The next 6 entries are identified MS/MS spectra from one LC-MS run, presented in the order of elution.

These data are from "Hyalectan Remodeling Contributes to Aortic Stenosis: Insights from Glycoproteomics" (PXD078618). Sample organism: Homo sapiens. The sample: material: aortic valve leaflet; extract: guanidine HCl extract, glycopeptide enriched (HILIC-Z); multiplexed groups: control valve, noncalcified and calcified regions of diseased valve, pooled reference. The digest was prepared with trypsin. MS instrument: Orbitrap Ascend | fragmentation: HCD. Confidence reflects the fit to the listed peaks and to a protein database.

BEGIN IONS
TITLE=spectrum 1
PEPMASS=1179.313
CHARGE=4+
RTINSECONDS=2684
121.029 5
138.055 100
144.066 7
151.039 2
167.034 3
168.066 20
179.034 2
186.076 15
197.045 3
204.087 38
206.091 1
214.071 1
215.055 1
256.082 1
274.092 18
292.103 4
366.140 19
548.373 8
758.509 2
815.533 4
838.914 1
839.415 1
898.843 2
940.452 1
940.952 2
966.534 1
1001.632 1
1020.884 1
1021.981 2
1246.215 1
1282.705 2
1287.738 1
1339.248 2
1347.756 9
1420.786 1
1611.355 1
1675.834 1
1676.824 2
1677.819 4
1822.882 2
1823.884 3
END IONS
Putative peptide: [TMTpro]-LHINHNN[Glycan:HexNAc4Hex6Fuc1NeuAc1]LTESVGPLPK[TMTpro] via the M+1 peak [very likely, 90%]
Bonds covered: 4 of 16
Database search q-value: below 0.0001
Organism: Homo sapiens
Order not shown by the fragments: L1-E10, S11-V12, P14-L15, P16-K17
Interpreted peaks: 138.055 (HexNAc fragment); 144.066 (HexNAc fragment); 168.066 (HexNAc-2H2O); 186.076 (HexNAc-H2O); 204.087 (HexNAc); 274.092 (NeuAc-H2O); 292.103 (NeuAc); 366.140 (HexHexNAc); 548.373 (y2+); 758.509 (y4+); 815.533 (y5+); 898.843 (Y1+++); 966.534 (Y2+++); 1001.632 (y7+); 1246.215 (Y0++); 1347.756 (Y1++); 1420.786 (Y1+Fuc++); 1611.355 (Y4++)

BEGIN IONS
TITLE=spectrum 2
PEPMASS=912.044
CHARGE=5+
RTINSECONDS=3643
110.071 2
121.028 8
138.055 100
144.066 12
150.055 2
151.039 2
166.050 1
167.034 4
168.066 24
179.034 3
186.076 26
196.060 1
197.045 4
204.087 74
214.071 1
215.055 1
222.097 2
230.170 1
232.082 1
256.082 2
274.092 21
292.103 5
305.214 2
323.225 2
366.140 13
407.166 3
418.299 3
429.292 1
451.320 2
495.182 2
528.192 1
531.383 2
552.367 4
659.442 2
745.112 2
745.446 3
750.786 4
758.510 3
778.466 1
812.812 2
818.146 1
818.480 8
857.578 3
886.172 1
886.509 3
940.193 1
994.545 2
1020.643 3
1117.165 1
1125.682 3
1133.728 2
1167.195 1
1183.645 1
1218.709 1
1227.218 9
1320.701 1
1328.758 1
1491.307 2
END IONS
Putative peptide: [TMTpro]-LLQVVYLHSNNITK[TMTpro] carrying about 2305 Da of N-glycan of unsettled composition, taking the precursor as the M+1 isotope peak [very likely, 90%]
Interpreted peaks: 110.071 (immonium H); 138.055 (HexNAc fragment); 144.066 (HexNAc fragment); 168.066 (HexNAc-2H2O); 186.076 (HexNAc-H2O); 204.087 (HexNAc); 305.214 (whole tag); 366.140 (HexHexNAc); 418.299 (b1+); 451.320 (y1+); 528.192 (Hex2HexNAc); 531.383 (b2+); 552.367 (y2+); 659.442 (b3+); 750.786 (Y0+++); 758.510 (b4+); 818.480 (Y1+++); 857.578 (b5+); 886.172 (Y2+++); 886.509 (Y2+++ M+1); 940.193 (Y3+++); 1020.643 (b6+); 1125.682 (Y0++); 1133.728 (b7+); 1227.218 (Y1++); 1328.758 (Y2++)

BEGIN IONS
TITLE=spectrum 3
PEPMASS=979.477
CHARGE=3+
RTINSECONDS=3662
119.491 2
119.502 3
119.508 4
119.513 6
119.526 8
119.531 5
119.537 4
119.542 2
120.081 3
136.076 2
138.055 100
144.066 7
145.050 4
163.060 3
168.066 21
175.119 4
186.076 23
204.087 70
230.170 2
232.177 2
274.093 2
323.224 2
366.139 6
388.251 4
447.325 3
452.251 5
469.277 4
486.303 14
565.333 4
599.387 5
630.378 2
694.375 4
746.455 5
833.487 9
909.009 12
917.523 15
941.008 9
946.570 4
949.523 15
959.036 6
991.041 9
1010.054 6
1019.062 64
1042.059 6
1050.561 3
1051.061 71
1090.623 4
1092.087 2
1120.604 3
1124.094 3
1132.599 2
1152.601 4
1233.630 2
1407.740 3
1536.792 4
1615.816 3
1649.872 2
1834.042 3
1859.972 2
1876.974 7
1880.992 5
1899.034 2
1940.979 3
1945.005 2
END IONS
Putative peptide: [TMTpro]-M[Oxidation]IEN[Glycan:HexNAc2Hex3Fuc1]GSLSFLPTLR [very likely, 90%]
Bonds covered: 10 of 13
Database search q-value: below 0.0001
Organism: Homo sapiens
Order not shown by the fragments: G5-S6, P11-L13
Interpreted peaks: 120.081 (immonium F); 138.055 (HexNAc fragment); 144.066 (HexNAc fragment); 168.066 (HexNAc-2H2O); 175.119 (y1+); 186.076 (HexNAc-H2O); 204.087 (HexNAc); 366.139 (HexHexNAc); 452.251 (b1+); 469.277 (y4-NH3+); 486.303 (y4+); 565.333 (b2+); 599.387 (y5+); 630.378 (b3-CH4SO+); 694.375 (b3+); 746.455 (y6+); 833.487 (y7+); 946.570 (y8+); 949.523 (Y0++); 1051.061 (Y1++); 1090.623 (y10+); 1124.094 (Y1+Fuc++); 1233.630 (Y3++)

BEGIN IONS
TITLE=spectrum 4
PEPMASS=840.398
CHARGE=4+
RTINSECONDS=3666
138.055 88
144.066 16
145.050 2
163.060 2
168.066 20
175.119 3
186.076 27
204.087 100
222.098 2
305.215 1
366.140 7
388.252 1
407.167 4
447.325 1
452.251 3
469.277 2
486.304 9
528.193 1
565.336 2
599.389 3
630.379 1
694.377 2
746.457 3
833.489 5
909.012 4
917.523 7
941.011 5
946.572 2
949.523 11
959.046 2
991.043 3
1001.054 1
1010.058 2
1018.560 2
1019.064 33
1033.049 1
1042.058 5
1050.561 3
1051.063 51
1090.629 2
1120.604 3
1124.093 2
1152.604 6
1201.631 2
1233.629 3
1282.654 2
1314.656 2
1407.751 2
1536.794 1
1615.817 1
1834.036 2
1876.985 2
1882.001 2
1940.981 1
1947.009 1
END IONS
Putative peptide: [TMTpro]-M[Oxidation]IENGSLSFLPTLR, glycosylated (about 1461 Da of glycan, composition uncertain) [very likely, 90%]
Interpreted peaks: 138.055 (HexNAc fragment); 144.066 (HexNAc fragment); 168.066 (HexNAc-2H2O); 175.119 (y1+); 186.076 (HexNAc-H2O); 204.087 (HexNAc); 305.215 (whole tag); 366.140 (HexHexNAc); 452.251 (b1+); 469.277 (y4-NH3+); 486.304 (y4+); 528.193 (Hex2HexNAc); 565.336 (b2+); 599.389 (y5+); 630.379 (b3-CH4SO+); 694.377 (b3+); 746.457 (y6+); 833.489 (y7+); 946.572 (y8+); 949.523 (Y0++); 1051.063 (Y1++); 1090.629 (y10+); 1233.629 (Y3++); 1314.656 (Y4++)

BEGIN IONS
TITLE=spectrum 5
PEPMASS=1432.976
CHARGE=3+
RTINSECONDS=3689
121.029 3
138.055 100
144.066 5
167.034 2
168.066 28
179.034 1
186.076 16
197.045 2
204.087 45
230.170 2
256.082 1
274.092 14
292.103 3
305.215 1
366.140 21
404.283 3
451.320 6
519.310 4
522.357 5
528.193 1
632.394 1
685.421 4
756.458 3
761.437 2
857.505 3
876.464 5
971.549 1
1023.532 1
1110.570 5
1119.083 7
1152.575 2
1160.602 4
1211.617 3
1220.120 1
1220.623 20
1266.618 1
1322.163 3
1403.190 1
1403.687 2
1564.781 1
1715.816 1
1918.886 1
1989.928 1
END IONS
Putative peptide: [TMTpro]-VDLEDFENNTAYAK[TMTpro], glycosylated (about 2060 Da of glycan, composition uncertain) [very likely, 90%]
Interpreted peaks: 138.055 (HexNAc fragment); 144.066 (HexNAc fragment); 168.066 (HexNAc-2H2O); 186.076 (HexNAc-H2O); 204.087 (HexNAc); 274.092 (NeuAc-H2O); 292.103 (NeuAc); 305.215 (whole tag); 366.140 (HexHexNAc); 404.283 (b1+); 451.320 (y1+); 519.310 (b2+); 522.357 (y2+); 528.193 (Hex2HexNAc); 632.394 (b3+); 685.421 (y3+); 756.458 (y4+); 761.437 (b4+); 857.505 (y5+); 876.464 (b5+); 971.549 (y6+); 1023.532 (b6+); 1119.083 (Y0++); 1152.575 (b7+); 1220.623 (Y1++); 1266.618 (b8+); 1322.163 (Y2++); 1403.190 (Y3++); 1403.687 (Y3++ M+1); 1715.816 (b12+)

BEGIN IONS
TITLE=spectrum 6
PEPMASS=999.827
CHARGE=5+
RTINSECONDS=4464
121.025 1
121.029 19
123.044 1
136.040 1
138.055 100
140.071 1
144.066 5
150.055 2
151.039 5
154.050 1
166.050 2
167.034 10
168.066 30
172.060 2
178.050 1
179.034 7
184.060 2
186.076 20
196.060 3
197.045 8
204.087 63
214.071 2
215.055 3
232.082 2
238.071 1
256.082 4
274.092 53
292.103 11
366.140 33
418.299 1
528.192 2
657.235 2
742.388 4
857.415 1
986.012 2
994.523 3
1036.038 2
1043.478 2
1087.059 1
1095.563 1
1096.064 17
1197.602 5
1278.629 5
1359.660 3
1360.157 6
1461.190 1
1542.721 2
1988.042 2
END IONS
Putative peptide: [TMTpro]-LANLTQGEDQYYLR plus an N-glycan near 3007 Da; its composition is open [very likely, 90%]
Interpreted peaks: 138.055 (HexNAc fragment); 144.066 (HexNAc fragment); 168.066 (HexNAc-2H2O); 186.076 (HexNAc-H2O); 204.087 (HexNAc); 274.092 (NeuAc-H2O); 292.103 (NeuAc); 366.140 (HexHexNAc); 418.299 (b1+); 528.192 (Hex2HexNAc); 657.235 (HexHexNAcNeuAc); 742.388 (y5+); 857.415 (y6+); 994.523 (Y0++); 1043.478 (y8+); 1096.064 (Y1++); 1197.602 (Y2++); 1278.629 (Y3++); 1359.660 (Y4++); 1360.157 (Y4++ M+1); 1988.042 (Y0+)